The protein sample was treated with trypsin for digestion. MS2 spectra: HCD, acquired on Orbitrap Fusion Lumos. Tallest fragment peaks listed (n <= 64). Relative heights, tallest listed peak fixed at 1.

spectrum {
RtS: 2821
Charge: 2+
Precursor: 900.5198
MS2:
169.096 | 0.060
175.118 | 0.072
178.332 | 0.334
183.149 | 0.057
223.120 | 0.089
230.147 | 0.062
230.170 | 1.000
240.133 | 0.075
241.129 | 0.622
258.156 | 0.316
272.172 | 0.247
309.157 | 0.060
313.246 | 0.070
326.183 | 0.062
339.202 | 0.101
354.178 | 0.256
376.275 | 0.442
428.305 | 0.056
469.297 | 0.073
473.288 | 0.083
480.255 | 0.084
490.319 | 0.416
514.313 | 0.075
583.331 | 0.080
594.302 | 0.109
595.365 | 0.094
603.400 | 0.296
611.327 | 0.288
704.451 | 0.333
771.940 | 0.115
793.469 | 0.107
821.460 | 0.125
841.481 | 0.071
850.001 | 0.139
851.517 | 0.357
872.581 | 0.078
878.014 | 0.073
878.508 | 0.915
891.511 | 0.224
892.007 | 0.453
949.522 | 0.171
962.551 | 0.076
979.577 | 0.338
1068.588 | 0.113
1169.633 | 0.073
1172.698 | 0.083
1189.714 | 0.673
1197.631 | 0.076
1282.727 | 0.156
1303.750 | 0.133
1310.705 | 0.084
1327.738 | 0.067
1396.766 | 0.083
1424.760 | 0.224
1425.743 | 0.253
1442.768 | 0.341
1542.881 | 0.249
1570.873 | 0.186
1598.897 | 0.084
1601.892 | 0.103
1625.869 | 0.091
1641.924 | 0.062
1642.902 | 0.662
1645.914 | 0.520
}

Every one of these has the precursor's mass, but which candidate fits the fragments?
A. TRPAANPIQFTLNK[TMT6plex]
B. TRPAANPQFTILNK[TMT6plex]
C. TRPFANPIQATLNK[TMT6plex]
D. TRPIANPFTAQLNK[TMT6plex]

A, i.e. TRPAANPIQFTLNK[TMT6plex].

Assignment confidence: firm
Peaks accounted for: 169.10 PA internal | 230.17 cleaved tag | 240.13 PAA internal | 241.13 b2-17 | 258.16 b2 | 339.20 PIQ internal | 354.18 PAAN internal | 376.28 y1 | 473.29 y2-17 | 480.26 b5-17 | 490.32 y2 | 583.33 a6 | 594.30 b6-17 | 595.37 y8^2 | 603.40 y3 | 611.33 b6 | 704.45 y4 | 771.94 y12^2 | 793.47 a8 | 821.46 b8 | 841.48 y13-17^2 | 850.00 y13^2 | 851.52 y5 | 891.51 p-18^2 | 892.01 p-17^2 | 949.52 b9 | 962.55 y6-17 | 979.58 y6 | 1172.70 y8-17 | 1189.71 y8 | 1197.63 b11 | 1282.73 a12 | 1303.75 y9 | 1310.71 b12 | 1396.77 a13 | 1424.76 b13 | 1542.88 y12